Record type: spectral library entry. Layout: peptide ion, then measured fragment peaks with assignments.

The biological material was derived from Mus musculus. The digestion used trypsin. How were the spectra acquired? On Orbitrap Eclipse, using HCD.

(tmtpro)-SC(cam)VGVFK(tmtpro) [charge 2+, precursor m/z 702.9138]
	110.071 = 261
	138.185 = 234
	138.296 = 234
	138.742 = 199
	173.150 = 269
	175.119 = 378
	176.160 = 207
	179.170 = 473
	181.599 = 641
	181.606 = 326
	213.087 = 199
	230.170 = 3582
	232.177 = 643
	233.180 = 1690
	248.194 = 189
	305.215 = 3250 [cleaved tag]
	317.128 = 206 [int C(cam)VG]
	364.252 = 394 [a1]
	388.288 = 797
	392.247 = 1817 [b1]
	406.173 = 248
	408.260 = 1200
	436.255 = 3242
	451.320 = 6989 [y1]
	524.282 = 794 [a2]
	536.319 = 472
	549.286 = 246
	552.278 = 1963 [b2]
	560.337 = 268
	564.314 = 1730
	564.404 = 2732
	581.341 = 243
	598.389 = 3481 [y2]
	599.361 = 208
	623.351 = 1522 [a3]
	650.293 = 214
	650.362 = 566
	651.346 = 2244 [b3]
	670.904 = 208
	671.294 = 506
	678.357 = 2906
	693.907 = 764 [precursor-18^2+]
	694.399 = 739 [precursor-17^2+]
	697.457 = 712 [y3]
	708.367 = 3097 [b4]
	727.468 = 1664
	734.510 = 212
	754.479 = 3204 [y4]
	756.492 = 283
	771.390 = 190
	779.441 = 1440 [a5]
	796.400 = 204
	797.432 = 206
	807.436 = 4126 [b5]
	813.425 = 1556
	824.484 = 196
	841.420 = 3909
	841.511 = 1908
	853.547 = 1126 [y5]
	858.457 = 193
	878.403 = 204
	926.509 = 1160 [a6]
	935.425 = 436
	937.474 = 269
	939.475 = 271
	945.494 = 334
	951.557 = 374
	952.542 = 730
	954.504 = 4677 [b6]
	969.569 = 1214
	971.530 = 247
	972.513 = 840
	1011.510 = 347
	1013.578 = 1078 [y6]
	1018.527 = 250
	1019.532 = 425
	1064.471 = 214
	1084.542 = 202
	1094.582 = 304
	1096.579 = 212
	1100.609 = 2674
	1157.638 = 284
	1172.644 = 940
	1175.654 = 1965
	1179.493 = 232
	1214.657 = 451
	1219.670 = 204
	1225.672 = 429
	1226.659 = 1365
	1229.671 = 599
	1230.673 = 772
	1231.675 = 1001
	1232.677 = 1202
	1243.681 = 9036
	1244.680 = 10000
	1247.691 = 7226
	1248.695 = 7571
	1249.699 = 9498
	1271.677 = 193
	1272.683 = 240
Probability: 0.99

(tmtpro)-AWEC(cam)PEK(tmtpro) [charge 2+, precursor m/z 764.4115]
	110.870 = 122
	113.973 = 106
	114.394 = 133
	121.325 = 118
	152.524 = 144
	152.631 = 158
	152.863 = 141
	153.439 = 166
	159.092 = 218 [immonium W]
	173.149 = 301
	175.119 = 338
	179.170 = 202
	180.045 = 149
	181.603 = 2143
	182.298 = 151
	198.821 = 148
	230.170 = 2239
	232.177 = 498
	233.180 = 1003
	238.247 = 153
	248.194 = 260
	288.492 = 179
	294.731 = 200
	304.231 = 201
	305.214 = 2533 [cleaved tag]
	316.129 = 236 [int WE]
	348.256 = 2176 [a1]
	375.249 = 170
	376.252 = 6321 [b1]
	384.275 = 182
	387.134 = 205 [int EC(cam)P]
	388.288 = 901
	448.254 = 278
	451.320 = 3859 [y1]
	476.159 = 369 [int WEC(cam)]
	504.709 = 182
	516.280 = 319
	517.280 = 409
	518.342 = 229
	521.294 = 243
	522.297 = 272
	523.296 = 273
	533.239 = 306
	534.336 = 1120 [a2]
	562.331 = 2505 [b2]
	580.365 = 302 [y2]
	590.346 = 218
	659.405 = 216 [y3-18]
	663.379 = 914 [a3]
	676.311 = 196
	676.410 = 249
	677.311 = 243
	677.415 = 10000 [y3]
	681.321 = 246
	682.327 = 324
	691.269 = 225
	691.373 = 5685 [b3]
	737.008 = 298
	739.174 = 182
	740.224 = 191
	755.407 = 259 [precursor-18^2+]
	760.394 = 440
	793.409 = 180
	819.436 = 220 [y4-18]
	820.418 = 269 [y4-17]
	823.409 = 2443 [a4]
	837.446 = 5673 [y4]
	842.070 = 181
	851.404 = 5186 [b4]
	948.476 = 778 [y5-18]
	964.529 = 331
	965.473 = 205
	966.487 = 1967 [y5]
	992.434 = 252
	997.449 = 288
	1049.501 = 423 [a6]
	1077.500 = 1659 [b6]
	1094.527 = 278
	1095.509 = 347
	1136.513 = 211
	1143.531 = 268
	1152.567 = 2979 [y6]
	1207.544 = 246
	1223.603 = 1368
	1295.639 = 515
	1298.648 = 1265
	1348.667 = 351
	1349.654 = 418
	1353.677 = 473
	1355.676 = 327
	1366.674 = 3517
	1367.675 = 5205
	1369.685 = 1782
	1370.686 = 3387
	1371.690 = 3517
	1372.694 = 6058
Probability: 0.99

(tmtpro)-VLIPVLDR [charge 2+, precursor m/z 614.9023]
	112.087 = 268 [immonium R-17]
	120.081 = 1369
	158.093 = 786 [y1-17]
	169.134 = 477
	175.119 = 8200 [y1]
	181.599 = 1327
	181.606 = 859
	197.128 = 675
	200.139 = 259
	228.135 = 384
	230.077 = 361
	230.171 = 1307
	233.180 = 392
	273.120 = 413 [y2-17]
	290.146 = 339 [y2]
	304.231 = 272
	305.161 = 1185
	305.214 = 1577 [cleaved tag]
	310.212 = 471 [int IPV]
	322.188 = 624
	334.787 = 253
	343.162 = 460
	364.256 = 493
	376.288 = 1161 [a1]
	386.204 = 900 [y3-17]
	400.234 = 312
	403.231 = 332 [y3]
	404.283 = 3613 [b1]
	417.741 = 279
	418.298 = 415
	424.289 = 476
	425.240 = 902 [int PVLD]
	442.266 = 346
	451.320 = 1176
	452.283 = 1173
	490.529 = 256
	495.393 = 300
	517.367 = 4371 [b2]
	519.284 = 282
	527.654 = 262
	532.289 = 504
	538.324 = 301
	539.319 = 745
	549.315 = 8529
	549.347 = 450
	564.405 = 399
	565.368 = 609
	582.325 = 2129 [y5-17]
	599.351 = 2779 [y5]
	600.402 = 255
	602.458 = 342 [a3]
	605.850 = 294
	605.895 = 259 [precursor-18^2+]
	618.416 = 442
	630.451 = 6519 [b3]
	647.314 = 365
	664.341 = 444
	680.394 = 2503
	712.436 = 1002 [y6]
	766.445 = 391
	777.425 = 460
	778.521 = 350
	794.437 = 2905
	825.519 = 3024 [y7]
	825.567 = 346
	826.572 = 1293 [b5]
	877.417 = 259
	879.527 = 493
	907.520 = 1219
	924.589 = 873
	981.513 = 351
	981.607 = 425
	996.620 = 562
	999.537 = 1223
	999.631 = 1232
	1050.540 = 883
	1050.637 = 641
	1053.548 = 683
	1054.676 = 704 [b7]
	1055.556 = 584
	1055.656 = 651
	1056.556 = 1046
	1056.650 = 667
	1067.565 = 3474
	1067.659 = 6029
	1068.563 = 5226
	1068.658 = 8981
	1071.574 = 4561
	1071.669 = 6035
	1073.583 = 5910
	1073.677 = 10000
	1096.656 = 357
	1097.567 = 302
	1098.659 = 355
	1099.665 = 490
	1100.576 = 279
	1100.667 = 513
	1101.578 = 391
	1102.672 = 609
	1103.584 = 372
Probability: 0.99

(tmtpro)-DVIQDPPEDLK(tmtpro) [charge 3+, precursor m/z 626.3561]
	110.071 = 200
	181.601 = 484
	183.149 = 230
	185.092 = 638 [int DP-28]
	195.113 = 560 [int PP]
	196.060 = 493
	199.108 = 613 [int PE-28]
	211.144 = 191
	213.087 = 300 [int DP]
	226.083 = 192
	227.066 = 465
	227.103 = 768 [int PE]
	230.170 = 720
	233.180 = 325
	244.093 = 953 [int QD]
	272.164 = 158
	305.215 = 878 [cleaved tag]
	310.140 = 222 [int DPP]
	316.701 = 243
	323.225 = 210
	324.156 = 727 [int PPE]
	340.151 = 250
	342.130 = 1525 [int PED]
	357.177 = 257 [int IQD]
	359.707 = 231
	385.728 = 775
	388.288 = 425
	390.304 = 303
	418.299 = 696
	419.239 = 239
	420.242 = 4011 [b1]
	427.219 = 289
	436.255 = 225
	438.244 = 177
	439.183 = 2158 [int DPPE]
	442.270 = 302
	444.262 = 473 [y5-18^2+]
	450.318 = 186
	451.320 = 5176 [y1]
	453.267 = 2942 [y5^2+]
	455.214 = 272 [int PEDL]
	467.315 = 188
	491.315 = 730 [a2]
	492.788 = 295 [y6-18^2+]
	501.293 = 244
	501.794 = 8896 [y6^2+]
	505.276 = 376
	518.307 = 276
	519.310 = 7124 [b2]
	523.287 = 975
	524.272 = 220
	543.322 = 324
	548.373 = 513
	552.267 = 335 [int PPEDL]
	554.210 = 161
	562.316 = 238
	564.404 = 3235 [y2]
	566.347 = 403
	570.278 = 170
	588.368 = 179
	604.399 = 756 [a3]
	631.393 = 223
	632.395 = 5767 [b3]
	649.421 = 269
	661.421 = 168 [y3-18]
	678.428 = 168
	679.431 = 3687 [y3]
	718.406 = 490
	732.458 = 428 [a4]
	739.414 = 575
	760.453 = 2289 [b4]
	767.409 = 2170
	777.479 = 300
	788.411 = 292
	790.464 = 896 [y4-18]
	803.495 = 235
	808.474 = 2413 [y4]
	818.458 = 193
	833.543 = 378
	834.545 = 989
	837.464 = 311
	841.444 = 361
	842.442 = 479
	844.454 = 232
	845.454 = 351
	847.462 = 404
	857.469 = 240 [b5-18]
	858.453 = 463 [b5-17]
	869.506 = 226
	874.477 = 373
	875.480 = 10000 [b5]
	887.515 = 211 [y5-18]
	904.523 = 208
	905.527 = 5000 [y5]
	1002.507 = 179
	1002.580 = 1819 [y6]
	1047.600 = 166
	1091.698 = 218
	1094.706 = 159
	1096.716 = 220
Probability: 0.99